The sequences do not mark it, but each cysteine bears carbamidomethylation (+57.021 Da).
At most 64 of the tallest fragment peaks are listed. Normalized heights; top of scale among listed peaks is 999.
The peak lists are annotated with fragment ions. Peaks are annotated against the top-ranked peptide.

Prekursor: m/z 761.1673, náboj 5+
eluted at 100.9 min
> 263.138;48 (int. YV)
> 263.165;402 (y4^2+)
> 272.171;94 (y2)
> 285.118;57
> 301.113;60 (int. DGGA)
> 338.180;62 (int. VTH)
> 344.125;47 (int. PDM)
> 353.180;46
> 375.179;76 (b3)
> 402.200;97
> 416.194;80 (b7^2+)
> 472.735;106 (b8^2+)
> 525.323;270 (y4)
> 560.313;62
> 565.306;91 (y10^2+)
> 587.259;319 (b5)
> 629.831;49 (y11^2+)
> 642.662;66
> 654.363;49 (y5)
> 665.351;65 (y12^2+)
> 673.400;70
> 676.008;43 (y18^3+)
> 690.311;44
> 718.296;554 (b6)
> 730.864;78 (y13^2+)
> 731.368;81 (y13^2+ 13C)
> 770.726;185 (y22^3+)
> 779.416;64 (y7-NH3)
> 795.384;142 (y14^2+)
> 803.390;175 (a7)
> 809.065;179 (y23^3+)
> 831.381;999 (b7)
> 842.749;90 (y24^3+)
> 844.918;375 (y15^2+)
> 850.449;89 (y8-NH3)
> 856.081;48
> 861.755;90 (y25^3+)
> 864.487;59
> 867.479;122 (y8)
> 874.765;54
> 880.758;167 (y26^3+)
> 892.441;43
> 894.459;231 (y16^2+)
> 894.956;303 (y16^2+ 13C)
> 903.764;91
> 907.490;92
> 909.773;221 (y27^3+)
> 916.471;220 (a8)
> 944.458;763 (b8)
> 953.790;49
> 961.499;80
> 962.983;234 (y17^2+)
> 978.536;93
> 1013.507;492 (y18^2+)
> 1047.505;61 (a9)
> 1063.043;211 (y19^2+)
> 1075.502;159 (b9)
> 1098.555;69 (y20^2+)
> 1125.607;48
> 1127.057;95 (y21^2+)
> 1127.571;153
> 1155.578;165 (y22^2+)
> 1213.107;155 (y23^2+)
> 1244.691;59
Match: SMRPDMILMSGGTDGGAVTHVVEMAEYVAAAEPRPR
P(correct): 99%
Mods: none | Calculated monoisotopic mass: 3800.8107 Da | Backbone bonds with an ion: 27 of 35 | Source protein: Methylaspartate mutase (NITMOv2_3302, A0A0K2GFF6) | Species: Nitrospira moscoviensis | Stretches of unproven order: S1-R3, P4-D5, Y27-V28, P33-R34, P35-R36

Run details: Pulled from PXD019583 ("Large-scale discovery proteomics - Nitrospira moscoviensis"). Biological source: Nitrospira moscoviensis. Conditions of this sample: run type: fraction series; strain: M-1; genome: NZ_CP011801.1; material: cells; medium: NOB mineral salts medium with nitrite; setting: membrane bioreactor, steady state; extract: soluble protein fraction, high pH reversed-phase fractionated; fraction: high pH fraction 6. Peptides were generated by digestion with trypsin. Spectra from Q Exactive.